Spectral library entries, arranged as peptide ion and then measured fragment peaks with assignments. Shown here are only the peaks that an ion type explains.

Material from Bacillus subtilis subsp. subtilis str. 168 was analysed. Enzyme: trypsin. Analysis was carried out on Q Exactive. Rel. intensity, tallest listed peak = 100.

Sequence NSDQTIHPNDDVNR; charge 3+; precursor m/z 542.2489
110.072 ... 60.1 [imm(H)]; 174.088 ... 27.1 [a2]; 175.120 ... 10.9 [y1]; 184.071 ... 4.4 [b2-H2O]; 185.056 ... 6.5 [b2-NH3];
202.083 ... 13.0 [b2]; 212.102 ... 4.0 [int PN]; 230.115 ... 4.8 [int QT]; 244.093 ... 8.3 [int DQ]; 251.149 ... 7.6 [int IH];
300.081 ... 3.3 [b3-NH3]; 327.132 ... 6.1 [int PND]; 388.231 ... 14.1 [y3]; 415.196 ... 7.4 [y7 2+]; 503.259 ... 12.5 [y4];
590.789 ... 5.6 [y10 2+]; 732.331 ... 6.7 [y6]; 812.354 ... 4.1 [y7-NH3]; 829.378 ... 100.0 [y7]; 966.436 ... 17.0 [y8]
Estimated confidence: high